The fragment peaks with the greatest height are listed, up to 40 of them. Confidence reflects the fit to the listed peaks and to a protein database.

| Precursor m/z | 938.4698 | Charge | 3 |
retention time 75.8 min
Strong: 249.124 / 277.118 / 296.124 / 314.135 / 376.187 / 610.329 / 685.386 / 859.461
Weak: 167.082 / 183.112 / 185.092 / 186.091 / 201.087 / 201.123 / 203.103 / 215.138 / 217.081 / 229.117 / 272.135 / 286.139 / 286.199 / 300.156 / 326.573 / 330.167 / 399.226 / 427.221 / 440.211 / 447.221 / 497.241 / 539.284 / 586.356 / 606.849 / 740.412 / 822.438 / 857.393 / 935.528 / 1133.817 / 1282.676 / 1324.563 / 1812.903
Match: FEVAEPSEITEEAVFAELHPNVEVK
P(correct): 90%
Could also be: -
Monoisotopic mass: 2812.3807 Da; Mass error: +2.4 ppm; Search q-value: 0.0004; Protein match: Twinfilin (MMYC01_201842, A0A175WDX9); Position in protein: 299-323; Organism: Madurella mycetomatis; Observed mass: 2812.388 Da
Fragment ions: 167.08 = internal PS-H2O, 185.09 = internal PS, 201.09 = internal AE, 201.12 = internal EV-CO, 215.14 = internal IT, 217.08 = internal SE, 229.12 = internal EV, 249.12 = a2, 277.12 = b2, 296.12 = internal EPS-H2O, 300.16 = internal EVA, 314.14 = internal EPS, 330.17 = internal SEI, 376.19 = b3, 427.22 = internal PSEI, 440.21 = internal PNVE, 447.22 = b4, 539.28 = internal PNVEV, 685.39 = y6, 822.44 = y7, 935.53 = y8, 1282.68 = y11

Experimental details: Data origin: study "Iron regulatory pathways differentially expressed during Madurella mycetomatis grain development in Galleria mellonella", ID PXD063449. organism=Madurella mycetomatis. Experimental condition: strain: MM55; material: mycelia; treatment: iron limitation; time: 7 days; medium: iron-deplete yeast nitrogen base with glucose and glutamine, pH 6.5; extract: SDS lysate, FASP tryptic digest. The enzyme used for digestion was trypsin. Spectra from Q Exactive, fragmentation method HCD.